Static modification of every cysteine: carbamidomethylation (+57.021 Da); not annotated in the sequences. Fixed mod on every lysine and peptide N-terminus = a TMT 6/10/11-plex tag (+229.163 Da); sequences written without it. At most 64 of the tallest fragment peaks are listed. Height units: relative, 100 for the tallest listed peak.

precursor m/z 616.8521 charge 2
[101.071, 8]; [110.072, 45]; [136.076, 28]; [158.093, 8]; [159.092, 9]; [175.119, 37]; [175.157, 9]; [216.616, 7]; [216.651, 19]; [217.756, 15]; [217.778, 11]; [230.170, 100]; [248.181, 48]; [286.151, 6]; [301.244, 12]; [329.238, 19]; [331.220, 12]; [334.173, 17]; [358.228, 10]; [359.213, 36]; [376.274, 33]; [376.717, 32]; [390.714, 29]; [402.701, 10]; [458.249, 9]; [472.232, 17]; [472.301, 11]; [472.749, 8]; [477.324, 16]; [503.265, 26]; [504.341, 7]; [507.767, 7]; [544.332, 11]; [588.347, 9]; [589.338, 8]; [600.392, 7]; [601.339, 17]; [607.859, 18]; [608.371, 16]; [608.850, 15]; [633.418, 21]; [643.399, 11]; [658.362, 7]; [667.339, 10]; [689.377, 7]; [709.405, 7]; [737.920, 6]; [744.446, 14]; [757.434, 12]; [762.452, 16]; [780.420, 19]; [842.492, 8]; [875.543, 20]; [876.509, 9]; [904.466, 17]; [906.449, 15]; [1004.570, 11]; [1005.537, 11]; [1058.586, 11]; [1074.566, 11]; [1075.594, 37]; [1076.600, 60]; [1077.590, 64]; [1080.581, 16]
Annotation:
m/z 101.071: imm Q
m/z 158.093: y1-NH3
m/z 159.092: imm W
m/z 175.119: y1
m/z 230.170: cleaved tag
m/z 286.151: y2-NH3
m/z 301.244: a1
m/z 329.238: b1
m/z 472.232: y3-NH3
m/z 544.332: b3
m/z 643.399: b4
m/z 689.377: y5
m/z 744.446: b5
m/z 904.466: y7
m/z 1058.586: b7
Peptide matches:
1. VSQVTWQR, probability 98%
Modified residues: only the fixed ones
Theoretical neutral mass: 1231.6876 Da
Mass error: +1.7 ppm
Explained intensity: 24%
From protein: Nectin cell adhesion molecule 2 (Nectin2, Q5FVC5)
Neutral mass: 1231.690 Da

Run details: The sample under study is from Rattus norvegicus. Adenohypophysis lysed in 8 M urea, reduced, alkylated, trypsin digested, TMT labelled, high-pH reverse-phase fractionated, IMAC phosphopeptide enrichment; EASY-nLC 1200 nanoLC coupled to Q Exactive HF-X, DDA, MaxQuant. Sample conditions: material: adenohypophysis; multiplexed conditions: negative control and GnRH (gonadorelin) treated. Peptides were produced with trypsin as the protease. Precursors were fragmented using HCD.